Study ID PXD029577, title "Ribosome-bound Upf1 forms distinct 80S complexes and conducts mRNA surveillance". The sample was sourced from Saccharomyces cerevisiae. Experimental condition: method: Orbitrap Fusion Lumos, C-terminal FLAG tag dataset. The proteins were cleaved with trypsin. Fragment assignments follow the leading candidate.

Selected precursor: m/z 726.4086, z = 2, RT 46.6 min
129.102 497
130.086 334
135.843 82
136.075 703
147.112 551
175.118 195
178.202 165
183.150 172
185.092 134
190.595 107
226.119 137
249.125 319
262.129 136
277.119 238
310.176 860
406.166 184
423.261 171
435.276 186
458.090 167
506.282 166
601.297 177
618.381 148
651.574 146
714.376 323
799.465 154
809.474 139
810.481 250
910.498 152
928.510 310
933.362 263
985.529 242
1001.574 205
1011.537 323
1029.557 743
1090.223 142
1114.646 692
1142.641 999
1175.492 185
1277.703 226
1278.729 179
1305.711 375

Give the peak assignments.
129.102  y1-H2O
130.086  y1-NH3
136.075  Y immonium
147.112  y1
310.176  y2
423.261  y3
506.282  b9-H2O^2+
601.297  b5
618.381  y10^2+
714.376  b6
910.498  b8-H2O
928.510  b8
1011.537  b9-H2O
1029.557  b9
1114.646  a10
1142.641  b10
1277.703  a11
1305.711  b11

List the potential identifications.
* SELRDIITTLYK - 99%